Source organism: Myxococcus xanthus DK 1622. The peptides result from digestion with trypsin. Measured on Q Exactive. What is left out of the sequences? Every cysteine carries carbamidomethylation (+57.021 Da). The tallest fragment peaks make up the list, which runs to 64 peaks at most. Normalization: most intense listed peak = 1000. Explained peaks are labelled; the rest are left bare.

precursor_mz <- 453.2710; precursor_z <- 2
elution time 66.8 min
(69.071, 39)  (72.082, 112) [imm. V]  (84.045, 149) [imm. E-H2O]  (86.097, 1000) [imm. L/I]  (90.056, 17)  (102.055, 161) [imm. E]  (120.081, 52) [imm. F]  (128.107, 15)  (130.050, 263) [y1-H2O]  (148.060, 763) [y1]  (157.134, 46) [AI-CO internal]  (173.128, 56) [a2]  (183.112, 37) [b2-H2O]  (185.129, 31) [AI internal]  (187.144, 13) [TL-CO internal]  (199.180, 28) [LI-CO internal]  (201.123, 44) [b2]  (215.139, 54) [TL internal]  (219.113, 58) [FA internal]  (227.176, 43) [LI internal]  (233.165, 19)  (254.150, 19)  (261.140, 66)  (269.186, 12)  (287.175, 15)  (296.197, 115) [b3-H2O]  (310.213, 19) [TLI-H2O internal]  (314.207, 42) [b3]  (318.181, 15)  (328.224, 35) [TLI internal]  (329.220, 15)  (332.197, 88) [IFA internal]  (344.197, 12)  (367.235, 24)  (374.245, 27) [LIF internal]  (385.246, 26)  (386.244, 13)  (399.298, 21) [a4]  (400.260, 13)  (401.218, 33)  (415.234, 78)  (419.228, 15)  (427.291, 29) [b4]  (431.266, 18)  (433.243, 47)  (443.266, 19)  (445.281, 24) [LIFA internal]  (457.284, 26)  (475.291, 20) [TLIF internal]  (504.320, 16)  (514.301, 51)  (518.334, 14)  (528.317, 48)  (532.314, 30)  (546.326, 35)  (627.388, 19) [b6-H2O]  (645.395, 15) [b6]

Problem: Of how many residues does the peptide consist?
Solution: Its length is 8 residues.

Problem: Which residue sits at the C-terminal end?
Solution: Residue: glutamate (E).

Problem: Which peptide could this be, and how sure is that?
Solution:
1) VTLIFAIE [almost certain, 99%]

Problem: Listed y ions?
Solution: y1.

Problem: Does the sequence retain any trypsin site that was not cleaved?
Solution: There are none.

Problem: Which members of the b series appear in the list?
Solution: b2, b3, b4 and b6.